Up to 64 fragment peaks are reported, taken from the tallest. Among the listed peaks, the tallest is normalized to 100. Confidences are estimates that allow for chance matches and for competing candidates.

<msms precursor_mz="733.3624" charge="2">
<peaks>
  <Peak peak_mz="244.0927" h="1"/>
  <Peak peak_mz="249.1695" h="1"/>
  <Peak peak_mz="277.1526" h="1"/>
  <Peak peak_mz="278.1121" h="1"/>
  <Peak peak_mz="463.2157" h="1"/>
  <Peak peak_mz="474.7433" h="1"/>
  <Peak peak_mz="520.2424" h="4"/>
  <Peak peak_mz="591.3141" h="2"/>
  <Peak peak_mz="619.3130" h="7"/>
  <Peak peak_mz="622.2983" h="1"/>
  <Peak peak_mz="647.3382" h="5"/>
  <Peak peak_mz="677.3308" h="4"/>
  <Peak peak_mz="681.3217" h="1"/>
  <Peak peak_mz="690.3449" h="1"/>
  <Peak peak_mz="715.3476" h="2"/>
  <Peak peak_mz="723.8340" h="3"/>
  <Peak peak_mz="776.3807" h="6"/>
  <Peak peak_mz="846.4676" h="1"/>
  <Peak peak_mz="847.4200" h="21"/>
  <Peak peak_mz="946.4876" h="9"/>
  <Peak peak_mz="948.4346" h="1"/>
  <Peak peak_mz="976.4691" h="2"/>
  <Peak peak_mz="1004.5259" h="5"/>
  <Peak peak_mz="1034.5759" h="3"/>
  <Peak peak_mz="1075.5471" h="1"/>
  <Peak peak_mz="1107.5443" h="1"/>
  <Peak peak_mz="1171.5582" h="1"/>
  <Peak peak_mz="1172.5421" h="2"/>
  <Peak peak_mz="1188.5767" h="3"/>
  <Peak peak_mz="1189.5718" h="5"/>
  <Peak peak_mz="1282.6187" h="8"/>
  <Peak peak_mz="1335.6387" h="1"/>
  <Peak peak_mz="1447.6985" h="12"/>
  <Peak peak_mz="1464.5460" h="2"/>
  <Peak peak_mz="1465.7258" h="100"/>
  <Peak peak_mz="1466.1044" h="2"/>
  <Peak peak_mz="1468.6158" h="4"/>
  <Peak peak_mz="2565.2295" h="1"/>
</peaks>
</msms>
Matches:
- LYNEVAEEK[hydroxyisobutyryl]ER (0.90)
Modifications: hydroxyisobutyrylation on K9; Chemical formula: C63H100N16O24; Mass error: +0.4 ppm; Intensity explained: 72%; Backbone bonds with an ion: 6 of 10; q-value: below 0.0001
Assignments: precursor (1465.7258), y6 (847.4200), y7 (946.4876), b5 (619.3130), y5 (776.3807), y4 (647.3382), y9 (1189.5718), b4 (520.2424), a5 (591.3141), y9-NH3 (1172.5421), b2 (277.1526), b8 (948.4346), y9-H2O (1171.5582), b6 (690.3449)

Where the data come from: Origin (species): Mus musculus. Recorded for this sample: material: kidney. Cleaved with trypsin. Recorded on timsTOF Pro. The software merged each recognised isotope cluster into one peak at charge 1.